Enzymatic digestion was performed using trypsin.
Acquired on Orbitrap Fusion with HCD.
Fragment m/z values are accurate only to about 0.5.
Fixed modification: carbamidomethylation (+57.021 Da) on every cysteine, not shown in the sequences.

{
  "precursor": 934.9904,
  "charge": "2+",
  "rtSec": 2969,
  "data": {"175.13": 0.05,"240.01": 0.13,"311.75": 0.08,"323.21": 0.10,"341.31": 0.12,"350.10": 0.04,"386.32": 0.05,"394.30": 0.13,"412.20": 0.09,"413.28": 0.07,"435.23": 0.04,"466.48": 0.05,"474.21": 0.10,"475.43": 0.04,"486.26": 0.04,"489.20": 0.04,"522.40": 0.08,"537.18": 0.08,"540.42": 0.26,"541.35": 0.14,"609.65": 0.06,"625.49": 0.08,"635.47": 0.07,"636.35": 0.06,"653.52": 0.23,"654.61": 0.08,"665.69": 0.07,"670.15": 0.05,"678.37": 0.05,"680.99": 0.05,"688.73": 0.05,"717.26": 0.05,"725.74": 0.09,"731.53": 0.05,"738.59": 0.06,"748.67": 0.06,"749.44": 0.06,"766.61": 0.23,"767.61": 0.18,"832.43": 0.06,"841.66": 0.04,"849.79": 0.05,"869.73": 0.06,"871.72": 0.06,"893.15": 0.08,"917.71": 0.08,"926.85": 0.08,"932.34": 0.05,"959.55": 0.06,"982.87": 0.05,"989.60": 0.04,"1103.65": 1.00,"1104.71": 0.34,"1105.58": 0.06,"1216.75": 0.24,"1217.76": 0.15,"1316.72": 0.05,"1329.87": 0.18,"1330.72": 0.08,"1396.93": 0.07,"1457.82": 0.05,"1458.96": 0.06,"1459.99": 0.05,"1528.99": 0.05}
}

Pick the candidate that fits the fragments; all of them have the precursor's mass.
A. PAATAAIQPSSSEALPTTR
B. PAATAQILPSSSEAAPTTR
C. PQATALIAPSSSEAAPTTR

Pick B, PAATAQILPSSSEAAPTTR.

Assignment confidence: 0.99
Annotation:
175.13,y1
474.21,y4
832.43,y8
1103.65,y11
1216.75,y12
1329.87,y13
665.69,y13++
1457.82,y14
1528.99,y15
341.31,b4
412.20,b5
540.42,b6
653.52,b7
766.61,b8
989.60,y10-NH3
323.21,b4-H2O
394.30,b5-H2O
522.40,b6-H2O
635.47,b7-H2O
748.67,b8-H2O
749.44,b8-NH3
625.49,a7
738.59,a8
654.61,b7 iso1
1104.71,y11 iso1
1217.76,y12 iso1
1330.72,y13 iso1